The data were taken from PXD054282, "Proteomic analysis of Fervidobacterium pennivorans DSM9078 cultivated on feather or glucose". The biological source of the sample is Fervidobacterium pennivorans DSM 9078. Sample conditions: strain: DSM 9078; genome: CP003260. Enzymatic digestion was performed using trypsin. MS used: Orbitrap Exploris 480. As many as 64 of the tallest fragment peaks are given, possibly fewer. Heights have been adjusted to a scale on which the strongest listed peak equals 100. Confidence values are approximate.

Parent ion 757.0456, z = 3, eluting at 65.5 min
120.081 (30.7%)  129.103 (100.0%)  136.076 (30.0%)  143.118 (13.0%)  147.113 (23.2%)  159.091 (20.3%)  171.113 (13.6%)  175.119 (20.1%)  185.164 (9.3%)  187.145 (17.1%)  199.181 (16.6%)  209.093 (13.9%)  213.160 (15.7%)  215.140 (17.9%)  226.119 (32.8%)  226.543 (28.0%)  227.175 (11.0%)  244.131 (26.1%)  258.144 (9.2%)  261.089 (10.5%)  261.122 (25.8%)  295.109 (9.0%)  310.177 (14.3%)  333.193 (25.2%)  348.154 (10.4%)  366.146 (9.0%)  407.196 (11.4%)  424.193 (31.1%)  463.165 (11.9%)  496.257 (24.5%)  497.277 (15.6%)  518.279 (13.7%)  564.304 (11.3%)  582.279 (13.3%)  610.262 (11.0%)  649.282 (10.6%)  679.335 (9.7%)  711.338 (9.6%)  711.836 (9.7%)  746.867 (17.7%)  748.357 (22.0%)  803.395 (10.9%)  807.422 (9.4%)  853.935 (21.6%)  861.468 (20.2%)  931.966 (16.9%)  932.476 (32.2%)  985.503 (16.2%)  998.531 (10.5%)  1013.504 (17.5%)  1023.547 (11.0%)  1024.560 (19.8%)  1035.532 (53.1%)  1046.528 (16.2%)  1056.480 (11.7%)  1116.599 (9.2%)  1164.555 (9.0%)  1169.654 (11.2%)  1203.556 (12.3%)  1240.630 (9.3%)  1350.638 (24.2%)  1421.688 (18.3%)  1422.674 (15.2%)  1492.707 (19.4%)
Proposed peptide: DKYGVTIAAGQ(+0.98)EPMKDEIFR (confidence 95%)
Chemical formula: C100H157N25O33S; Calculated monoisotopic mass: 2268.1096 Da; Error: +2.3 ppm; Share of listed intensity explained: 40%; Backbone bonds with an ion: 13 of 19; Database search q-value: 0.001; Protein match: Serine-pyruvate aminotransferase/archaeal aspartate aminotransferase (Ferpe_0342, H9UAE0); Location: 312-331; Organism: Fervidobacterium pennivorans; Neutral mass: 2268.115 Da
Fragment matches: 120.081: immonium F; 136.076: immonium Y; 175.119: y1+; 226.119: b2-H2O+; 244.131: b2+; 258.144: int(GVT); 407.196: b3+; 518.279: y8++; 564.304: y4+; 679.335: y5+; 711.338: y12++; 711.836: y12++ isotope; 746.867: y13++; 803.395: y14++; 807.422: y6+; 853.935: y15++; 931.966: y17++; 932.476: y17++ isotope; 1013.504: y18++; 1035.532: y8+; 1164.555: y9+; 1350.638: y11+; 1421.688: y12+; 1492.707: y13+